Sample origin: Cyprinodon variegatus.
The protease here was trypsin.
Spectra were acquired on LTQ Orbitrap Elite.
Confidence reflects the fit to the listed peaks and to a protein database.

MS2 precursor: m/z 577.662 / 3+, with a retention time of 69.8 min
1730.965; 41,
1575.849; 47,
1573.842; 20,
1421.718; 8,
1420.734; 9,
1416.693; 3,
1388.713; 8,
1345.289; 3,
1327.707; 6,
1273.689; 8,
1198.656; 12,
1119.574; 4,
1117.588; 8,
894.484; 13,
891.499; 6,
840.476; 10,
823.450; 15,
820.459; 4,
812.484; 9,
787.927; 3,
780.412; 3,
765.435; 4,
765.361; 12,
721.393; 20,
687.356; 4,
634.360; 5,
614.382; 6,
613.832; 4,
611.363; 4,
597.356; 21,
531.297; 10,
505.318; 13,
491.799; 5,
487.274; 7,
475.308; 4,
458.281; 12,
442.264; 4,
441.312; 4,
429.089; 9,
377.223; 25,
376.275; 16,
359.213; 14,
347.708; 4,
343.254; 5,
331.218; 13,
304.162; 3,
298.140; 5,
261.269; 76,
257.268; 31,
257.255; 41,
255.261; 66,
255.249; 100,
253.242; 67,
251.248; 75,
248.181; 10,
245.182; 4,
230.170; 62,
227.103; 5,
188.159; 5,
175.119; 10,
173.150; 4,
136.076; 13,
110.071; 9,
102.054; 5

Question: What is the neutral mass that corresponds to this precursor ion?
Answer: Neutral mass = 3 × (m/z − 1.00728) = 1729.964 Da.

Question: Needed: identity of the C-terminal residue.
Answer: Lysine (K).

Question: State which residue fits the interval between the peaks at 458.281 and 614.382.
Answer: Subtraction gives 156.101, which matches the residue mass of arginine (R) (156.101).

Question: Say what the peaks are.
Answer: 376.275 is y1 +K(tmt), 505.318 is y2 +E, 634.360 is y3 +E, 721.393 is y4 +S, 820.459 is y5 +V, 891.499 is y6 +A, 1117.588 is y8 +PE, 1273.689 is y9 +R, 1388.713 is y10 +D, 343.254 is b1 +(tmt)-I, 458.281 is b2 +D, 614.382 is b3 +R, 840.476 is b5 +PE, 613.832 is b9++, 597.356 is b3-NH3, 347.708 is b4-NH3++, 823.450 is b5-NH3, 894.484 is b6-NH3, 812.484 is a5, 1730.965 is precursor, 102.054 is imm E, 230.170 is whole tag

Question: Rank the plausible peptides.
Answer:
  (tmt)-IDRPEAVSEEK(tmt)	secure, 99%

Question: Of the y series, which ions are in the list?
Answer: y1, y2, y3, y4, y5, y6, y8, y9 and y10.

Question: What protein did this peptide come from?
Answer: small monomeric GTPase (A0A3Q2EJB3), residues 136 to 146.

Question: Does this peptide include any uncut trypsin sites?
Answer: It has none.